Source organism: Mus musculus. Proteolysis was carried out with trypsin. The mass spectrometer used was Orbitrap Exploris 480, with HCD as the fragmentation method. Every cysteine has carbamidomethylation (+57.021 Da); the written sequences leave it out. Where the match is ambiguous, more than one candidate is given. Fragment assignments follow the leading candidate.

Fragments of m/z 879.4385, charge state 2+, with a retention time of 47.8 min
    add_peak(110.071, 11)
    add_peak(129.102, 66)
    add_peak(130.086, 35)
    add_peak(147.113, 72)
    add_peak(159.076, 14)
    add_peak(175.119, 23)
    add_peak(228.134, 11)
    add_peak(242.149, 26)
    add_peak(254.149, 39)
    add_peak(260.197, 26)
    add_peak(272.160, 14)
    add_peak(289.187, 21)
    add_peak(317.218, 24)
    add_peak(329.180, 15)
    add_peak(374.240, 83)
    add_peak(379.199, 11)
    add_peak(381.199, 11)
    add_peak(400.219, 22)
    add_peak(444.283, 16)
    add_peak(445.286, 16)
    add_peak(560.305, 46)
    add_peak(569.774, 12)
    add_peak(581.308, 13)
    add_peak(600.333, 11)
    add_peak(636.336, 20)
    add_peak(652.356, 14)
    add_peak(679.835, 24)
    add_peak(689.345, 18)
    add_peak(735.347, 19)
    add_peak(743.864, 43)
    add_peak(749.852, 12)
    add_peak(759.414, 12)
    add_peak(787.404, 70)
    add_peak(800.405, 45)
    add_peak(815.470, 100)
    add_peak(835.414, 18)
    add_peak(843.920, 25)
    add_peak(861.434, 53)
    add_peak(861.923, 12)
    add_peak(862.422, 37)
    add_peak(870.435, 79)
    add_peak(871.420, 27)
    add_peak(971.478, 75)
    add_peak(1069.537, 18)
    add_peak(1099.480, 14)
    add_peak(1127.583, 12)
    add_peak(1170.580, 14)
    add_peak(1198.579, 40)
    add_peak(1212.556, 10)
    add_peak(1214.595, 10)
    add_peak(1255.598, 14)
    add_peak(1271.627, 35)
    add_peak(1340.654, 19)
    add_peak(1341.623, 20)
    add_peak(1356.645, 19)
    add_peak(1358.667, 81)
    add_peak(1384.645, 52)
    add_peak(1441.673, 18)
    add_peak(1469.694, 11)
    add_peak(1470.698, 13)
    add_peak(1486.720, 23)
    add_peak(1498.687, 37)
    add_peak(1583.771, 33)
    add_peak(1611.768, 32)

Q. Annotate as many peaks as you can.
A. 374.240 y4, 1358.667 y14, 870.435 precursor-H2O²⁺, 971.478 y10, 147.113 y1, 787.404 b8, 129.102 y1-H2O, 1384.645 b14, 560.305 y6, 800.405 y16²⁺, 743.864 y15²⁺, 1198.579 b12, 254.149 b3-H2O, 1498.687 b16, 130.086 y1-NH3, 1271.627 y13, 1583.771 a17, 1611.768 b17, 242.149 int LQ, 260.197 y2, 843.920 y17²⁺, 317.218 y3, 679.835 y14²⁺, 1486.720 y15, 400.219 b4, 1340.654 y14-H2O, 735.347 y15-NH3²⁺, 1356.645 a14, 1069.537 b11, 1441.673 b15, 835.414 y17-NH3²⁺, 689.345 y7, 329.180 int SLQ, 159.076 b2, 272.160 b3, 1170.580 a12, 1255.598 b13, 1470.698 a16, 1127.583 y11, 759.414 a8, 749.852 b16²⁺, 228.134 int GGL, 1469.694 y15-NH3

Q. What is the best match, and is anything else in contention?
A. ASLQSGSRPGQEGEGGLK
ID confidence: 0.99

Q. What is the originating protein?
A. Protein HEXIM1 (Hexim1, Q8R409), residues 51 to 68.